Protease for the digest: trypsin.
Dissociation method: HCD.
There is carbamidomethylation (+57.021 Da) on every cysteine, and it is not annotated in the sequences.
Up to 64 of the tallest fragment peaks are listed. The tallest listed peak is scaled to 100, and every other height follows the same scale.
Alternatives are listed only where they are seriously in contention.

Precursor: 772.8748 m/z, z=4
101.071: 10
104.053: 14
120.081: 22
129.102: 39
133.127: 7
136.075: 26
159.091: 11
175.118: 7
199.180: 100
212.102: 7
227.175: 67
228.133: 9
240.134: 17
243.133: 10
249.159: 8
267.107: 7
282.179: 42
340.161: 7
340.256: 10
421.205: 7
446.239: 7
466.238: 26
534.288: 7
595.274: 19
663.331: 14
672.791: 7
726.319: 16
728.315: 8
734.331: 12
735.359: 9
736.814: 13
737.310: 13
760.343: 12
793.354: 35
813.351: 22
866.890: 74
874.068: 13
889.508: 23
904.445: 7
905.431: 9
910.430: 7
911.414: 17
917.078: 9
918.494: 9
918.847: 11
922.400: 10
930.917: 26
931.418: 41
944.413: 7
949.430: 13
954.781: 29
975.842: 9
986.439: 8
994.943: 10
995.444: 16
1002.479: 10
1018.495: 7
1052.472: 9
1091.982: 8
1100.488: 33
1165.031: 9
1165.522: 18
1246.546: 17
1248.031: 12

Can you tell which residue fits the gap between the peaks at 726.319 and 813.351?
Spacing 87.032 -> serine (S), residue mass 87.032.

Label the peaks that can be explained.
175.12 y(1) +R
466.24 y(4) +GFS
595.27 y(5) +E
726.32 y(6) +M
813.35 y(7) +S
736.81 y(12)^2+
793.35 y(13)^2+ +L
866.89 y(14)^2+ +F
930.92 y(15)^2+ +Q
994.94 y(16)^2+ +Q
1100.49 y(18)^2+ +PN
1246.55 y(20)^2+ +YE
874.07 y(21)^3+ +K
917.08 y(22)^3+ +E
954.78 y(23)^3+ +I
227.18 b(2) +LL
340.26 b(3) +I
889.51 b(7)
922.40 y(15)-17^2+
986.44 y(16)-17^2+
1091.98 y(18)-17^2+
199.18 a(2)
212.10 internal PN
243.13 internal IE
340.16 internal PNQ
421.21 internal EKY
534.29 internal IEKY
101.07 Q immonium
104.05 M immonium
120.08 F immonium
136.08 Y immonium
737.31 y(12)^2+ 13C
931.42 y(15)^2+ 13C
995.44 y(16)^2+ 13C

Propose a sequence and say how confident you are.
LLIEKYEPNQQFLERDQMSMEGFSR, probability 99%

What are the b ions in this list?
b2, b3 and b7.